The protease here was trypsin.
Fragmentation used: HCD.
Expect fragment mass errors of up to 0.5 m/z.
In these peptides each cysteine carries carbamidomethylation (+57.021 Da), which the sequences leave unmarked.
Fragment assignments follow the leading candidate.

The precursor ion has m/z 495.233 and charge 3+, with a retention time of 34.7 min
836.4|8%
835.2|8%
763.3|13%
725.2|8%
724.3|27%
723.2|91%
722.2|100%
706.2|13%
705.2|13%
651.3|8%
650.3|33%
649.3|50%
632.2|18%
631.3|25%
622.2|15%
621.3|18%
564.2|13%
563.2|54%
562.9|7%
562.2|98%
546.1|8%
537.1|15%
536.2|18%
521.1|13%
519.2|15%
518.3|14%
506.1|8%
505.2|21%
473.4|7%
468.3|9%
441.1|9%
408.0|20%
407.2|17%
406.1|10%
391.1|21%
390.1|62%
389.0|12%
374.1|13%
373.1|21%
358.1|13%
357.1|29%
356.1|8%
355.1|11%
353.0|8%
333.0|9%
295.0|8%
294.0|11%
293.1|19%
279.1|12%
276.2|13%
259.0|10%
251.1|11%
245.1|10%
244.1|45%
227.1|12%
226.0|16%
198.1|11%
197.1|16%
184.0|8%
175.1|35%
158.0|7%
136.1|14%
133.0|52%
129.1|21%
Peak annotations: y6 (722.2); y5 (562.2); y3 (390.1); b5 (649.3); b2 (244.1); y1 (175.1); b5-H2O (631.3); y3 13C (391.1); y4 (505.2); b4 (536.2); b3 (407.2); b4-NH3 (519.2); imm. Y (136.1); y2 (276.2); y7 (835.2); y4 13C (506.1); y1-NH3 (158.0)
Proposed sequence: KDYELLCGDNTR
Probability correct: 0.99
Calculated mass: 1482.6773 Da; Explained intensity: 42%; Cleavages seen: 10 of 11; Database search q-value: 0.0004; Precursor neutral mass: 1482.677 Da; Residues the ladder does not order: K1-D2